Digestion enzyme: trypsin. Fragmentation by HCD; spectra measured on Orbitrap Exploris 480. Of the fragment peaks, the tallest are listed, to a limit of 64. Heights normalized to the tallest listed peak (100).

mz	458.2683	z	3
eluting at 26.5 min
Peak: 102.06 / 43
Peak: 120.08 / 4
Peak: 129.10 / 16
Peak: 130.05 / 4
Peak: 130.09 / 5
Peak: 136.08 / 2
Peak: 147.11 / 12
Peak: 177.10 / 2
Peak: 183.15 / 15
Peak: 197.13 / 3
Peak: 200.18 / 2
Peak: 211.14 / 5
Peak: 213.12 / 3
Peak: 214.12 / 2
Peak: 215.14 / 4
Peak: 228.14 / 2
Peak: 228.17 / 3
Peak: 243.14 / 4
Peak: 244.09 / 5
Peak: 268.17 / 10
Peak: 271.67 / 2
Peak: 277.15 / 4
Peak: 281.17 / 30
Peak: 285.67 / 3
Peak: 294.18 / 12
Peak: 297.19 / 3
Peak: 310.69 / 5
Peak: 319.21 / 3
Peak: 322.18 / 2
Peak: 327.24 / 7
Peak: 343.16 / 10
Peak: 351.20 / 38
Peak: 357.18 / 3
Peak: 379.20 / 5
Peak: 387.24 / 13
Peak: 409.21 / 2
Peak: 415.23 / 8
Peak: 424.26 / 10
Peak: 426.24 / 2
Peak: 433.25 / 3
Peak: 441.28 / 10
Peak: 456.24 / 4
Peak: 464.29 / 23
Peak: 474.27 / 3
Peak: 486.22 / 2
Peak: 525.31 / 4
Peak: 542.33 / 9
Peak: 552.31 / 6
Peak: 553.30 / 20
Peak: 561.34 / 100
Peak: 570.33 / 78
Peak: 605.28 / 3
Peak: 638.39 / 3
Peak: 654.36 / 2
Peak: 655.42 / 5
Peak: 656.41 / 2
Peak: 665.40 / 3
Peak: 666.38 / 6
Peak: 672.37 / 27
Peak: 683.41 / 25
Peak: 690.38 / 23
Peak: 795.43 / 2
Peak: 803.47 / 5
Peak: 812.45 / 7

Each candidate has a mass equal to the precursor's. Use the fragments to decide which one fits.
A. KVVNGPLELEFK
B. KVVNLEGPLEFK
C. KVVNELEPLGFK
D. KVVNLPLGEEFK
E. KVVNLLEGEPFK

Choice C, KVVNELEPLGFK. Matched fragment ions of the b and y series: 5 for A, 7 for B, 15 for C, 5 for D and 5 for E.

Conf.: 0.99
Annotation: 561.34 y5, 570.33 b5, 102.06 E immonium, 351.20 y3, 281.17 y5^2+, 672.37 y6-H2O, 683.41 b6, 690.38 y6, 464.29 y4, 553.30 b5-NH3, 129.10 y1-H2O, 294.18 y2, 147.11 y1, 343.16 internal VNE, 268.17 internal PLG, 441.28 b4, 424.26 b4-NH3, 542.33 a5, 415.23 internal PLGF, 812.45 b7, 327.24 b3, 666.38 b6-NH3, 552.31 b5-H2O, 211.14 b2-NH3, 655.42 a6, 130.09 y1-NH3, 803.47 y7, 244.09 internal NE, 120.08 F immonium, 243.14 internal EL, 215.14 internal EL-CO, 277.15 y2-NH3, 357.18 internal NEL, 228.17 b2, 285.67 b5^2+, 665.40 b6-H2O, 200.18 a2, 214.12 internal VN, 486.22 internal NELE, 795.43 b7-NH3